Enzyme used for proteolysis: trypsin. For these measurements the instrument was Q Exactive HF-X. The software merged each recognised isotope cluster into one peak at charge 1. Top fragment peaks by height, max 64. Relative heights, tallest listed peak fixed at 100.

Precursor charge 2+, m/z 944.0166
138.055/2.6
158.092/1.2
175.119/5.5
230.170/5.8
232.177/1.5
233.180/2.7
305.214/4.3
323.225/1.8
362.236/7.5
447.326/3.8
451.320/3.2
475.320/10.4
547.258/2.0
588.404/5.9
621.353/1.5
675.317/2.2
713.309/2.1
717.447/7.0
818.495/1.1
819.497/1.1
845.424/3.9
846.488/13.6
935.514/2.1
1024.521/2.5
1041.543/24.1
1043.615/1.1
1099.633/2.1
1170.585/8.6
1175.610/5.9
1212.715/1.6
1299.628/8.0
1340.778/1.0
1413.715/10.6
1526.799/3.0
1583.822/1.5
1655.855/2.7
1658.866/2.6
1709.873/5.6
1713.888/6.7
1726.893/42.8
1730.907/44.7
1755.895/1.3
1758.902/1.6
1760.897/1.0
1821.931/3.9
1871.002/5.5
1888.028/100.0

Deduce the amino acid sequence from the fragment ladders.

The neutral mass of the precursor (m/z 944.0166, 2+) is 1886.019 Da.

y series (read from the C-terminus; start 19.018, water plus a proton):
y1 175.119: +156.101 = R
y(n) 547.258: +372.139 = maybe W + W
y(n) 675.317: +128.059 = Q
y(n) 845.424: +170.107 = a mass that would fit A + V, or G + L/I
y(n) 1041.543: +196.119 = a mass that would fit P + V
y(n) 1170.585: +129.042 = E
y(n) 1299.628: +129.043 = E
Gap between the last y ion and the whole peptide (MH+): 587.40 = an unread stretch

b ions in order from the N-terminus, measured from a proton (1.007):
b1 362.236: +361.229 = G with the terminal +304.21
b2 475.320: +113.084 = L/I
b3 588.404: +113.084 = L/I
b4 717.447: +129.043 = E
b5 846.488: +129.041 = E
b(n) 1099.633: +253.145 = a mass that would fit P + R
b(n) 1212.715: +113.082 = L/I
b(n) 1340.778: +128.063 = Q

The complement of y 845.424 lies 57.02 from b 1099.633: G

Putting the steps together: [+304.2071]-GLLEE[196.119]GLQ[372.139]R. This is not a full sequence. L is written for L/I.

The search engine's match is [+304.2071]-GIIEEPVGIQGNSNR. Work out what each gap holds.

196.119 = PV (calculated 196.121)
372.139 = GNSN (calculated 372.139)
Peptide mass: 1886.018 Da (calculated).

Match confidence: 99%
Annotation: 175.12 [y1], 547.26 [y5], 675.32 [y6], 845.42 [y8], 1041.54 [y10], 1170.59 [y11], 1299.63 [y12], 362.24 [b1], 475.32 [b2], 588.40 [b3], 717.45 [b4], 846.49 [b5], 1099.63 [b8], 1212.72 [b9], 1340.78 [b10], 158.09 [y1-NH3], 1024.52 [y10-NH3], 447.33 [a2], 818.50 [a5], 305.21 [tag ion]